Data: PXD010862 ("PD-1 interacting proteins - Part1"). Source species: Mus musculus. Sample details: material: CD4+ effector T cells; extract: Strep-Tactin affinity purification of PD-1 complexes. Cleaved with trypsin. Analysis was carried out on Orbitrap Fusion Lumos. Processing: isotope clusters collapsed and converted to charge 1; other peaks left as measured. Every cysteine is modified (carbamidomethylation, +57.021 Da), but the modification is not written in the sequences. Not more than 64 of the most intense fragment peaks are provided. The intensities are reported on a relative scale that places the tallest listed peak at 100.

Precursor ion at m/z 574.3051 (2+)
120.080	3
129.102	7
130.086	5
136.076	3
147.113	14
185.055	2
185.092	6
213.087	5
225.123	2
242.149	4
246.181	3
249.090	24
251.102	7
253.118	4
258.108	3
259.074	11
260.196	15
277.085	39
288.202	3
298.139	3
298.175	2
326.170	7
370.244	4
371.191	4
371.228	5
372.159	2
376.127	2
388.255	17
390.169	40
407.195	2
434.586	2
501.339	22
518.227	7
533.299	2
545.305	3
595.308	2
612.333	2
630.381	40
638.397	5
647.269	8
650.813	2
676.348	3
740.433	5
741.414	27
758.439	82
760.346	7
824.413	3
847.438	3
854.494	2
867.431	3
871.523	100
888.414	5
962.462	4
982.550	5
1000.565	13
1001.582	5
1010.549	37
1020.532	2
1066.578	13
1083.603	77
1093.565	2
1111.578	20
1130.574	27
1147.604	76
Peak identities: 129.102: y1-H2O, 130.086: y1-NH3, 147.113: y1, 213.087: b2-CH4SO, 242.149: int(LQ), 249.090: a2, 258.108: int(QE), 259.074: b2-H2O, 260.196: y2, 277.085: b2, 326.170: b3-CH4SO, 370.244: y3-H2O, 371.191: int(ELQ), 371.228: y3-NH3, 372.159: b3-H2O, 388.255: y3, 390.169: b3, 501.339: y4, 518.227: b4, 630.381: y5, 647.269: b5, 740.433: y6-H2O, 741.414: y6-NH3, 758.439: y6, 760.346: b6, 824.413: b7-CH4SO, 854.494: y7-NH3, 871.523: y7, 888.414: b7, 982.550: y8-H2O, 1000.565: y8, 1147.604: parent
ID: M[Oxidation]ELQEIQLK
How sure: 0.65
Lower-ranked matches: M[Oxidation]EIQEIQLK (0.35)